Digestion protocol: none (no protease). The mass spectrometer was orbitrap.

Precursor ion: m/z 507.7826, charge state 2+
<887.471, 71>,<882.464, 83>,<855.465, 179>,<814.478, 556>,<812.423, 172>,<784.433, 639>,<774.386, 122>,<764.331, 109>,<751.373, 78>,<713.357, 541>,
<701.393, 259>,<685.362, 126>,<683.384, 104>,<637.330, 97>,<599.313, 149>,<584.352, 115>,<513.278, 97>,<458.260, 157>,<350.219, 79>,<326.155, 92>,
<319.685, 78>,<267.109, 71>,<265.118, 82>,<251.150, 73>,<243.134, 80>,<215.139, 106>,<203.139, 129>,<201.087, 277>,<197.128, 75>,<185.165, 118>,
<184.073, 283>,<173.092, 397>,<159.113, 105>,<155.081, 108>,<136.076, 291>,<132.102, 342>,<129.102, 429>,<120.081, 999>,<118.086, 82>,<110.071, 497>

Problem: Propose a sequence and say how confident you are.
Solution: AELERNVAL
ID confidence: secure, 99%

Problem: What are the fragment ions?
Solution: 784.433 [a7], 814.478 [y7], 713.357 [b6], 173.092 [a2], 132.102 [y1], 201.087 [b2], 701.393 [y6], 812.423 [b7], 599.313 [b5], 203.139 [y2], 685.362 [a6], 683.384 [y6-H2O], 513.278 [internal LERN]

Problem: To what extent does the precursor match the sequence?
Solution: We calculate m/z 507.7826, so the error is +0.1 ppm.

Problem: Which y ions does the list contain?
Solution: y1, y2, y6 and y7.

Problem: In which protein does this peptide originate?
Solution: Pericentrin (PCNT, O95613), residues 1836 to 1844.

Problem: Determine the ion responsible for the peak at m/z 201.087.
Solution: m/z 201.087 represents b2, namely the first 2 residues (AE), charge 1+.